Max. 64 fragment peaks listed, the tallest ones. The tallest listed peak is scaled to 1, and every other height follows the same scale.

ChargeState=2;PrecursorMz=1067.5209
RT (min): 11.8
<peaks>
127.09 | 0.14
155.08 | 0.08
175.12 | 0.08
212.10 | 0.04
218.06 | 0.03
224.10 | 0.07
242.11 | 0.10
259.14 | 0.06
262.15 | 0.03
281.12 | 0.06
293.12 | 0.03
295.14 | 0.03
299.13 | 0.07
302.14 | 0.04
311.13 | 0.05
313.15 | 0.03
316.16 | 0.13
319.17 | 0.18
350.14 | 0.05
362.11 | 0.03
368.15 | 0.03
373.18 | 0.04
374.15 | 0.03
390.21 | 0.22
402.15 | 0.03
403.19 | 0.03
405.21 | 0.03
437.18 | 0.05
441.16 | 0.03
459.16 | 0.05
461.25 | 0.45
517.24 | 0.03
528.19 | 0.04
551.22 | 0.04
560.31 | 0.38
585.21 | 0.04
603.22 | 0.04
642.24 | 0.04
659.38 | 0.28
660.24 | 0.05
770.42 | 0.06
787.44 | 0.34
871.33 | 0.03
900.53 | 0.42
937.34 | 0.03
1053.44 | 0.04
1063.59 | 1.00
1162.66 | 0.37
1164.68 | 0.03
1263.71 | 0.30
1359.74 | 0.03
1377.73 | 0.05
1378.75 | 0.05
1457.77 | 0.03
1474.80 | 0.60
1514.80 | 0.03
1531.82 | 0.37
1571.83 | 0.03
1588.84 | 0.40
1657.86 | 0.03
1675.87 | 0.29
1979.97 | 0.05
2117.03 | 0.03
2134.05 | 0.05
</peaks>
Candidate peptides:
  GPSGC(+57.02)SGGPNTVYLQVVAAGSR (confidence 0.99)
Modified residues: carbamidomethylation on C5; Chemical formula: C89H144N28O31S; Monoisotopic mass: 2133.0273 Da; Error: -0.0 ppm; Explained intensity: 90%; Measured neutral mass: 2133.027 Da
Peak annotations:
175.12: y(1)
262.15: y(2)
319.17: y(3)
390.21: y(4)
461.25: y(5)
560.31: y(6)
659.38: y(7)
787.44: y(8)
900.53: y(9)
1063.59: y(10)
1162.66: y(11)
1263.71: y(12)
1474.80: y(14)
1531.82: y(15)
1588.84: y(16)
1675.87: y(17)
1979.97: y(20)
155.08: b(2)
242.11: b(3)
299.13: b(4)
459.16: b(5)
603.22: b(7)
660.24: b(8)
871.33: b(10)
302.14: y(3)-NH3
373.18: y(4)-NH3
770.42: y(8)-NH3
1359.74: y(13)-H2O
1457.77: y(14)-NH3
1514.80: y(15)-NH3
1657.86: y(17)-H2O
224.10: b(3)-H2O
281.12: b(4)-H2O
441.16: b(5)-H2O
528.19: b(6)-H2O
585.21: b(7)-H2O
1053.44: b(12)-H2O
127.09: a(2)
212.10: int(PN)
218.06: int(GC(+57.02))
295.14: int(PNT-H2O)
313.15: int(PNT)
362.11: int(GC(+57.02)SG)
402.15: int(PSGC(+57.02))
405.21: int(YLQ)

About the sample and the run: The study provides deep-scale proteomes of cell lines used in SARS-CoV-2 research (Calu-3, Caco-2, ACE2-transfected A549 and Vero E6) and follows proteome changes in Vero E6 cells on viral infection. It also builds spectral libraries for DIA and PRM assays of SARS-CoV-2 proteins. Protease used: trypsin. Run on Orbitrap Fusion Lumos.